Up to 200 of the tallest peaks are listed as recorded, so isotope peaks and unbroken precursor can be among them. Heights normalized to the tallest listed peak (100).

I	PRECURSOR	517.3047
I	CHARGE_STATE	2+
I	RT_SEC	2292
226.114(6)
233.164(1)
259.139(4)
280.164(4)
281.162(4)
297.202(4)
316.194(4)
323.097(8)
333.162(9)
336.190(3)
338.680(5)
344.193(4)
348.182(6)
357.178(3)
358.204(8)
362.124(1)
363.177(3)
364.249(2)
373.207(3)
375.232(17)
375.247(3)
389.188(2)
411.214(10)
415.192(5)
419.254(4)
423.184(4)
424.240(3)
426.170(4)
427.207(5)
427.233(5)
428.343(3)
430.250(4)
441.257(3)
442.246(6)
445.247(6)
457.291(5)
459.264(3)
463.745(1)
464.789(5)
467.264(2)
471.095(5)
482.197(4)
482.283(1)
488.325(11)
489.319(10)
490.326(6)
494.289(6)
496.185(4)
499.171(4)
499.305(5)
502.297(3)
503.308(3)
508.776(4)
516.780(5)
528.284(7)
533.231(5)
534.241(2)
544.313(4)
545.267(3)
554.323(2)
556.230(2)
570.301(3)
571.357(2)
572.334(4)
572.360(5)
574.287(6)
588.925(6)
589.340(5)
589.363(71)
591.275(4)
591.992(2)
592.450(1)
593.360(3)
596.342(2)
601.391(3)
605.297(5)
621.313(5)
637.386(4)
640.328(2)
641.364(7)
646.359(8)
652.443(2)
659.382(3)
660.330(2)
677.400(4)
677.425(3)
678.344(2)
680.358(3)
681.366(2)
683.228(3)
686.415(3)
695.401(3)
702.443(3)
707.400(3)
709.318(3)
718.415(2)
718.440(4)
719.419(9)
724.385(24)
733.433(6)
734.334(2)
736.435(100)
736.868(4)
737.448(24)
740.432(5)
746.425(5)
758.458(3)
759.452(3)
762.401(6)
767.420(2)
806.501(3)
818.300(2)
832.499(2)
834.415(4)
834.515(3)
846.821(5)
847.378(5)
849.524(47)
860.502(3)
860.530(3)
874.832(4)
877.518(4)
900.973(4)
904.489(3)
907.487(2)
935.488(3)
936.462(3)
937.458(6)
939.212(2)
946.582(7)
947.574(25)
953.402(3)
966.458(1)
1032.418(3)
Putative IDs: {"SPLFTIVTR": 0.99}
Elemental formula: C48H80N12O13 | Calculated mass: 1032.5968 Da | Precursor error: -1.9 ppm | Cleavages seen: 7 of 8 | Protein match: Biotin carboxylase (CCNA_03320, A0A0H3CBA7)
Peaks accounted for:
y6 736.44
y5 589.36
y7 849.52
y3 375.23
y4 488.33
y6-NH3 719.42
y3-NH3 358.20
b5-H2O 528.28
b6-H2O 641.36
y8 946.58
b4 445.25
b4-H2O 427.23
y8-H2O++ 464.79
b7-H2O 740.43
b3-H2O 280.16
y5-NH3 572.33
y2-NH3 259.14
y6-H2O 718.44
int. PLFT 459.26
b7 758.46
b6 659.38
y7-NH3 832.50
y5-H2O 571.36

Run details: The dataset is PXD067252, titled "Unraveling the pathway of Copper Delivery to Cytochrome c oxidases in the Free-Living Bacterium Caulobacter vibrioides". Organism of origin: Caulobacter vibrioides NA1000. Sample details: strain: NA1000; material: whole cells. Enzymatic digestion was performed using trypsin. Spectra were acquired on timsTOF Pro.